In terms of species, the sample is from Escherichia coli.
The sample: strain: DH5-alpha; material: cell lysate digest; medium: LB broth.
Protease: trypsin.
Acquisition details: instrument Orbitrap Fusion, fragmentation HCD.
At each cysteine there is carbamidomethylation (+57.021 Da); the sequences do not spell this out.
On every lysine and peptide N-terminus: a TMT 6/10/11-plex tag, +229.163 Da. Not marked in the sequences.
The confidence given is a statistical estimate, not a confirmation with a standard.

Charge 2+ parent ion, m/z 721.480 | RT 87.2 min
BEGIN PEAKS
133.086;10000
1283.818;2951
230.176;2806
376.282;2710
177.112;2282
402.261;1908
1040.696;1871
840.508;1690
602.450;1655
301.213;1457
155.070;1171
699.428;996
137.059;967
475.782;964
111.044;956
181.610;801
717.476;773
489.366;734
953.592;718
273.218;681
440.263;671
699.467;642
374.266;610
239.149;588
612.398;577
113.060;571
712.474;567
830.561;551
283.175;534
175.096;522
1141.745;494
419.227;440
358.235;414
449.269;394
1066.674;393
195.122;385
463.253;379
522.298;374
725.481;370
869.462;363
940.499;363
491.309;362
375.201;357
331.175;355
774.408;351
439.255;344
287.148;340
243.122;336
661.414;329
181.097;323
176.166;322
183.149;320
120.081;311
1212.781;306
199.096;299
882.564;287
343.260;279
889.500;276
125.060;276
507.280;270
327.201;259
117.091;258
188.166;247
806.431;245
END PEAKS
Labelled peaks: {"376.282": "y1 +K", "489.366": "y2 +I", "602.450": "y3 +L", "717.476": "y4 +D", "830.561": "y5 +L", "1040.696": "y7 +PL", "1141.745": "y8 +T", "301.213": "b1 +A", "402.261": "b2 +T", "612.398": "b4 +PL", "725.481": "b5 +L", "840.508": "b6 +D", "953.592": "b7 +L", "1066.674": "b8 +I", "699.467": "y4-H2O", "273.218": "a1", "374.266": "a2", "712.474": "precursor-H2O^2+", "439.255": "internal PLLD"}
Leading candidate: ATPLLDLIK
Assignment confidence: high, 99%
Modifications: only the fixed ones; Molecular formula: C62[13C]8H122N12[15N]2O17; Calculated monoisotopic mass: 1440.9321 Da; Explained intensity: 34%; Bonds covered: 7 of 8; Observed mass: 1440.945 Da